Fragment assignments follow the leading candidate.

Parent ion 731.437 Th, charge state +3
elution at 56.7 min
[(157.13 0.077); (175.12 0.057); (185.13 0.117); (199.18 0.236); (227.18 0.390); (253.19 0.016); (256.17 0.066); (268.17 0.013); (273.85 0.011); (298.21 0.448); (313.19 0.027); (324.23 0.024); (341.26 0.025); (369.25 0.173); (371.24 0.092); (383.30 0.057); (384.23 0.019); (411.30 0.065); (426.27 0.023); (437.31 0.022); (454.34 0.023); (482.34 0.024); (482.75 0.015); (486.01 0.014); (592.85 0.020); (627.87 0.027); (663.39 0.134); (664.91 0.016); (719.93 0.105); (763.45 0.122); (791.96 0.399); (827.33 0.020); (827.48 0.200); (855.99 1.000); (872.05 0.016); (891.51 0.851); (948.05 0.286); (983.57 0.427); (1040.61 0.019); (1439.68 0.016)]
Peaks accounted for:
175.12 y1
371.24 y3
627.87 y11 2+
663.39 y12 2+
719.93 y13 2+
763.45 y14 2+
791.96 y15 2+
827.48 y16 2+
855.99 y17 2+
891.51 y18 2+
948.05 y19 2+
983.57 y20 2+
227.18 b2
298.21 b3
411.30 b4
482.34 b5
199.18 a2
383.30 a4
454.34 a5
157.13 int. LA-CO
185.13 int. LA
256.17 int. ALA
313.19 int. ALAG
369.25 int. LALA
Peptide call: LLALAGAGSLAAGFLLRPEPVR - 0.99
Modifications: none | Chemical formula: C101H170N28O26 | Share of listed intensity explained: 95% | Cleavages seen: 12 of 21 | Protein: Creatine kinase U-type, mitochondrial (CKMT1A, P12532) | Position in protein: 17-38 | Stretches of unproven order: A12-E19, P20-V21

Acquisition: Source organism: Homo sapiens. Protease used: trypsin. Method used for fragmentation: HCD.